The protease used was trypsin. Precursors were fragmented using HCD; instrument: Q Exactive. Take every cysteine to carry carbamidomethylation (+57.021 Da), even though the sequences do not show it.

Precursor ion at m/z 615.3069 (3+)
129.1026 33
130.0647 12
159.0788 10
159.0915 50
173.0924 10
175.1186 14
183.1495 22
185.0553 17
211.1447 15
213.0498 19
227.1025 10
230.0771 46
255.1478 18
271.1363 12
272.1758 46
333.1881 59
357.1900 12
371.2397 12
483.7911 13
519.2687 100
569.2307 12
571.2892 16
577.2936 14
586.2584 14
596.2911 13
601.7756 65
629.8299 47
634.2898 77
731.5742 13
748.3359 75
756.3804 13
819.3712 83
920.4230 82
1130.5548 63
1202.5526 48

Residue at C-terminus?
R = arginine.

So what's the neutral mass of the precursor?
Take the m/z, subtract 1.00728, multiply what remains by 3, and you get 1842.899 Da.

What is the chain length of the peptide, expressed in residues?
15 residues in total.

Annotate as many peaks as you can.
175.1186 -> y1, 333.1881 -> y3, 519.2687 -> y4, 634.2898 -> y5, 748.3359 -> y6, 819.3712 -> y7, 920.4230 -> y8, 1130.5548 -> y10, 629.8299 -> y11^2, 230.0771 -> b2, 586.2584 -> b4, 213.0498 -> b2-NH3, 569.2307 -> b4-NH3, 173.0924 -> internal TA, 183.1495 -> internal PL-CO, 211.1447 -> internal PL, 357.1900 -> internal NK[+114.0429], 371.2397 -> internal K[+114.0429]K, 159.0915 -> imm. W

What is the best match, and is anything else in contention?
DNNK[+114.0429]KPLTANDWASR (high, 98%)